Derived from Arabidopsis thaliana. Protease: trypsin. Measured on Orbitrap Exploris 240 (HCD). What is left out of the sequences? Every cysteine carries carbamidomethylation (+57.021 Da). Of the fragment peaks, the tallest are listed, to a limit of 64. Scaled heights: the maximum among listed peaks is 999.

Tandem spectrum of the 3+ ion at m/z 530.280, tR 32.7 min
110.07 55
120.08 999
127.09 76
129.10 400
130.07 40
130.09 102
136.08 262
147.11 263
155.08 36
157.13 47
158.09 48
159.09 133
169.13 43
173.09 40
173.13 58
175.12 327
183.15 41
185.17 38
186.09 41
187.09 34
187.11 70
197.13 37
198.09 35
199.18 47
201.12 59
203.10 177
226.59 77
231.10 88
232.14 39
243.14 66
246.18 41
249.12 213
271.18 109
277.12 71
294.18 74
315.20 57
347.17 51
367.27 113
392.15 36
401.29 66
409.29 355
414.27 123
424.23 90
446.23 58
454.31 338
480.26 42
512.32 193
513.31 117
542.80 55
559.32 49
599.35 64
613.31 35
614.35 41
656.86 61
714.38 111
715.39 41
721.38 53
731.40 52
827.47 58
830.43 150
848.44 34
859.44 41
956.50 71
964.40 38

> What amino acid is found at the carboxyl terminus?
Residue: lysine (K).

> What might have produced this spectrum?
FEDLKELGNEPAVK (confidence 99%)

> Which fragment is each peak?
ion	m/z
y1	147.11
y2	246.18
y4	414.27
y7	714.38
y8	827.47
y9	956.50
y10++	542.80
y11++	599.35
y12++	656.86
y13++	721.38
b2	277.12
b3	392.15
y1-H2O	129.10
y1-NH3	130.09
a2	249.12
F immonium	120.08